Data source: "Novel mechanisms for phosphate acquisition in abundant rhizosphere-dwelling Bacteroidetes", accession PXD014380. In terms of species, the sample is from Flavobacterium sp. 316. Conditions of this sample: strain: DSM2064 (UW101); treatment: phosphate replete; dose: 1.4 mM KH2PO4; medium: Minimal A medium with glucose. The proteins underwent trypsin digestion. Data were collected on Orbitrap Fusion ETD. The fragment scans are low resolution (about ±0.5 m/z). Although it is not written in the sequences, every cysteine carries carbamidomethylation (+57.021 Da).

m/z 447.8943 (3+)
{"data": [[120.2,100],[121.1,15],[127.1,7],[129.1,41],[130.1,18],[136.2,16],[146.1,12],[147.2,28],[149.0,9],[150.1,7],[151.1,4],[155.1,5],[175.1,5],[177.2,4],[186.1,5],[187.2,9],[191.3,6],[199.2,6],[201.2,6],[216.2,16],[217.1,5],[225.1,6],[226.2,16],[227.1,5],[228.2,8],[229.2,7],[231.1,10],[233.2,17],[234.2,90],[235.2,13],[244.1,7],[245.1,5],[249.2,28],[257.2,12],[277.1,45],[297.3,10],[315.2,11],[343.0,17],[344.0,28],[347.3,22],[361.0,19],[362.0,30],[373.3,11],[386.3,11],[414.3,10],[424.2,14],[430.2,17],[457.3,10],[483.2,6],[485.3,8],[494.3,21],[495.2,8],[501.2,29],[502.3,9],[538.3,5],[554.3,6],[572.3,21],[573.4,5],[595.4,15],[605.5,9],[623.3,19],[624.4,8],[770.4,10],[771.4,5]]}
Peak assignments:
147.2	y_1+
234.2	y_2+
347.3	y_3+
494.3	y_4+
623.3	y_5+
770.4	y_6+
244.1	b_2+
315.2	b_3+
430.2	b_4+
501.2	b_5+
572.3	b_6+
129.1	y_1-H2O+
226.2	b_2-H2O+
483.2	b_5-H2O+
554.3	b_6-H2O+
216.2	a_2+ or y_2-H2O+
120.2	Imm-F
495.2	y_4+ isotope
502.3	b_5+ isotope
573.4	b_6+ isotope
624.4	y_5+ isotope
771.4	y_6+ isotope
Candidate sequences: {"DKADAAFEFISK": 0.99}
PTMs: none | Chemical formula: C61H92N14O20 | Monoisotopic mass: 1340.6612 Da | Share of listed intensity explained: 50% | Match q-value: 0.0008 | Source protein: Xylose isomerase (xylA, A0A444VT62) | Stretches of unproven order: D1-K2